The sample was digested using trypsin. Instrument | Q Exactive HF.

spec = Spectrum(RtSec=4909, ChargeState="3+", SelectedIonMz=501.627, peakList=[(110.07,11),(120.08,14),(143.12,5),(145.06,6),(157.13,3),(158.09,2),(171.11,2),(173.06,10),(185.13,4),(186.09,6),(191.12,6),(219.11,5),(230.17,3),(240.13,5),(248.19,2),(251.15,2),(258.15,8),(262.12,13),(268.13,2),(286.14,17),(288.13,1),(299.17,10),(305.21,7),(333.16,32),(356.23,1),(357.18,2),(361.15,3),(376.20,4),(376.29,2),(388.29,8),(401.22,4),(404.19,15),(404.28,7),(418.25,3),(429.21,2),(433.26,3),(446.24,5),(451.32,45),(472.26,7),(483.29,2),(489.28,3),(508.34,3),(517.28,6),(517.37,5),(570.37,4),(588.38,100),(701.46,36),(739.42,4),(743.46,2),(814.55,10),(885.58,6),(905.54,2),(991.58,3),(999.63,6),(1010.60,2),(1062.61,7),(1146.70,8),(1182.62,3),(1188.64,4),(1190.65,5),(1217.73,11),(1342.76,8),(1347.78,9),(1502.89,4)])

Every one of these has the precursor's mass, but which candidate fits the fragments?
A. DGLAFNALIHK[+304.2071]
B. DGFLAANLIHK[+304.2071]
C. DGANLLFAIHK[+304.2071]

(A)

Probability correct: 99%
Ion assignments:
y1 +K[+304.2071]: 451.32
y2 +H: 588.38
y3 +I: 701.46
y4 +L: 814.55
y5 +A: 885.58
y6 +N: 999.63
y7 +F: 1146.70
y8 +A: 1217.73
b2 +DG: 173.06
b3 +L: 286.14
b4 +A: 357.18
y2-H2O: 570.37
b3-H2O: 268.13
a2: 145.06
a3: 258.15
int GL-CO: 143.12
int LA-CO: 157.13
int NA-CO: 158.09
int GL: 171.11
int LA: 185.13
int NA: 186.09
int AF-CO: 191.12
int AF: 219.11
int IH: 251.15
int FN: 262.12
int NAL: 299.17
int AFN: 333.16
int AFNA: 404.19
int LAFN: 446.24
imm(H): 110.07
imm(F): 120.08
intact tag: 305.21